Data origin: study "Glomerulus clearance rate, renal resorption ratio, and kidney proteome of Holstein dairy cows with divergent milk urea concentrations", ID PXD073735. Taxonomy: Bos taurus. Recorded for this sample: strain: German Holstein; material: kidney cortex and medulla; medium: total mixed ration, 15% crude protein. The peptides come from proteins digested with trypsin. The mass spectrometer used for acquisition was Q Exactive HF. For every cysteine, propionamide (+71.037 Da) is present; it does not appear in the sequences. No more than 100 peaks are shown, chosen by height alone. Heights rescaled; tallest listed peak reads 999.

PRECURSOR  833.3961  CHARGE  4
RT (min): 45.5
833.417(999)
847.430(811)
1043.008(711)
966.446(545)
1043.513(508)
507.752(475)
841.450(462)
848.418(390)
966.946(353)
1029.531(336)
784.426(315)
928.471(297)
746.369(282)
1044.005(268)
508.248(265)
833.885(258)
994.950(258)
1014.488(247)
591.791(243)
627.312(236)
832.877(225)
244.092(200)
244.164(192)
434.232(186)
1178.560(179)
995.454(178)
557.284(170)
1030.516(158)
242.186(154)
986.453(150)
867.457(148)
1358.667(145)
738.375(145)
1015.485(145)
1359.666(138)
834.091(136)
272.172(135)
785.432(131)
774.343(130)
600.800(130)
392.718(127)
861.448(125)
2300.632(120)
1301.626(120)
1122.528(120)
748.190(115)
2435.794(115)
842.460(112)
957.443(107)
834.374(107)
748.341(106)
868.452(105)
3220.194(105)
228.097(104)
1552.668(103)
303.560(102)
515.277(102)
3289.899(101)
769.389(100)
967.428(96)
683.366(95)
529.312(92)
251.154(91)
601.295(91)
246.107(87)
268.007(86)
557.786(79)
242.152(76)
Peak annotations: 228.097 int(TSG-H2O) | 246.107 int(TSG) | 272.172 y2 | 392.718 y8^2+ | 434.232 b9^2+ | 507.752 b10^2+ | 515.277 y11^2+ | 529.312 y5 | 557.284 b11^2+ | 557.786 b11^2+ iso1 | 591.791 b12-H2O^2+ | 600.800 b12^2+ | 627.312 b13-H2O^2+ | 784.426 y8 | 785.432 y8 iso1 | 841.450 y9 | 842.460 y9 iso1 | 867.457 b9 | 928.471 y10 | 957.443 y23-H2O^2+ | 966.446 y23^2+ | 966.946 y23^2+ iso1 | 986.453 y24-NH3^2+ | 994.950 y24^2+ | 995.454 y24^2+ iso1 | 1014.488 b10 | 1015.485 b10 iso1 | 1029.531 y11 | 1301.626 y15 | 1358.667 y16 | 1359.666 y16 iso1
Best candidate: [Acetyl]-AASKPVEAAM[Oxidation]VSAAGPGSGSGMGGGSATSGPGTGSLPR - 0.90
Mods: acetylation on the N-terminus and oxidation on M10; Molecular formula: C135H224N42O52S2; Intensity explained: 44%; Bond coverage: 14 of 37; Source protein: Mitochondrial import receptor subunit TOM70 (TOMM70, Q08E34); Organism: Bos taurus; Measured neutral mass: 3329.555 Da; Stretches of unproven order: A1-A9, P16-M22, G24-A27, P31-T33, G34-L36, P37-R38